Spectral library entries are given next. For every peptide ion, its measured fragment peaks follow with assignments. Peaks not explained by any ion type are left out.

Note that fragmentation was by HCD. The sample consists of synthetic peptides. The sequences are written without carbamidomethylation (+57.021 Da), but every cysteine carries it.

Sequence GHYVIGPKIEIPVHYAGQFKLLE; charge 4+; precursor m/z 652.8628
110.0714 [91] = Imm-H
120.0808 [40] = Imm-F
136.0759 [38] = Imm-Y
148.0604 [22] = y1
167.0919 [21] = a2
195.0877 [100] = b2
199.1800 [17] = LL-CO internal
226.1543 [16] = PK internal
227.1752 [18] = LL internal
243.1339 [13] = y2-H2O
261.1446 [23] = y2
276.1702 [20] = FK internal
358.1507 [41] = b3
457.2188 [31] = b4
483.2823 [11] = b9 2+
514.2928 [52] = b14 3+
547.8026 [13] = b10 2+
548.3035 [14] = b10 2+ iso1
568.6479 [14] = b15 3+
570.3035 [25] = b5
592.3282 [17] = b16 3+
603.3163 [19] = y10 2+
604.3413 [33] = b11 2+
627.3290 [30] = b6
702.4058 [39] = b13 2+
805.4584 [13] = y21 3+
905.5112 [17] = y8
980.5347 [27] = b18 2+
1068.5745 [21] = y9
How sure: near certain, 99%

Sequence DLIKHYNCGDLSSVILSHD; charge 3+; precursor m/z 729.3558
110.0715 [15] = Imm-H
201.1232 [38] = a2
225.0979 [8] = SH internal
229.1183 [40] = b2
271.1029 [39] = y2
342.2012 [10] = b3
358.1360 [41] = y3
442.7352 [11] = b7 2+
471.2191 [35] = y4
522.7518 [13] = b8 2+
551.2565 [17] = b9 2+
584.3032 [59] = y5
589.3477 [10] = b5-H2O
600.2640 [13] = b10-NH3 2+
608.7739 [100] = b10 2+
656.3179 [9] = b11-H2O 2+
656.8060 [9] = b11-NH3 2+
665.3170 [50] = b11 2+
683.3795 [26] = y6
691.0174 [9] = y18 3+
699.8255 [11] = b12-H2O 2+
700.3235 [11] = b12-NH3 2+
708.8311 [36] = b12 2+
723.3552 [40] = precursor-H2O 3+
743.3363 [17] = b13-H2O 2+
752.3542 [20] = b13 2+
770.4047 [78] = b6
792.8798 [16] = b14-H2O 2+
801.8867 [20] = b14 2+
857.4357 [87] = y8
884.4567 [8] = b7
914.9581 [9] = b16 2+
922.9384 [21] = y16 2+
970.5228 [28] = y9
979.4768 [21] = y17 2+
1085.5406 [11] = y10
1142.5713 [10] = y11
1216.5477 [9] = b10
How sure: near certain, 99%

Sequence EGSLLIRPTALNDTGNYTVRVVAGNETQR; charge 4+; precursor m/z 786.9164
136.0757 [8] = Imm-Y
169.0599 [8] = b2-H2O
175.1194 [11] = y1
187.0715 [8] = b2
256.0928 [16] = b3-H2O
274.1029 [13] = b3
369.1757 [28] = b4-H2O
387.1901 [6] = b4
404.2241 [7] = y3
482.2605 [14] = b5-H2O
614.8428 [6] = y11 2+
665.3677 [15] = y12 2+
704.3354 [9] = y6
746.8955 [20] = y13 2+
751.4532 [8] = b7-H2O
775.3647 [18] = y7
803.9181 [16] = y14 2+
832.4300 [67] = y15 2+
844.7690 [31] = y23 3+
871.4484 [7] = b25 3+
874.4434 [15] = y8
882.4706 [75] = y24 3+
882.9573 [56] = y16 2+
883.4551 [80] = y16 2+ iso1
908.4708 [6] = b17 2+
914.4895 [15] = b26 3+
920.1658 [54] = y25 3+
920.4929 [100] = y25 3+ iso1
931.9644 [7] = y17-NH3 2+
940.4684 [42] = y17 2+
957.8504 [16] = y26 3+
958.1863 [36] = y26 3+ iso1
986.8594 [14] = y27 3+
988.4994 [8] = y18-H2O 2+
988.9832 [14] = y18-NH3 2+
997.4883 [53] = y18 2+
1005.8694 [8] = y28 3+
1020.5853 [26] = b10-H2O
1038.5906 [11] = b10
1054.0364 [9] = y19 2+
1133.6781 [9] = b11-H2O
1188.6035 [10] = y22 2+
How sure: near certain, 99%

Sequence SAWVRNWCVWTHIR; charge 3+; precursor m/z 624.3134
131.0816 [24] = a2
133.0430 [4] = Imm-C(cam)
159.0764 [20] = b2
159.0916 [41] = Imm-W
175.1189 [9] = y1
288.2029 [5] = y2
345.1556 [11] = b3
348.1848 [4] = y5-NH3 2+
356.6977 [21] = y5 2+
406.2321 [6] = y6 2+
425.2621 [18] = y3
450.7263 [6] = b7 2+
486.2465 [4] = y7 2+
522.2317 [4] = b8-NH3 2+
526.3091 [50] = y4
530.7425 [17] = b8 2+
571.6238 [56] = y12 3+
579.2889 [4] = y8 2+
580.2751 [8] = b9 2+
595.3039 [9] = y13 3+
618.3116 [19] = precursor-H2O 3+
618.6428 [29] = precursor-NH3 3+
673.3143 [6] = b10 2+
712.3882 [81] = y5
763.8929 [61] = y11 2+
811.4568 [31] = y6
848.4142 [6] = y12-NH3 2+
856.9325 [100] = y12 2+
900.4450 [10] = b7
971.4871 [13] = y7
1060.4779 [14] = b8
1159.5438 [22] = b9
How sure: near certain, 99%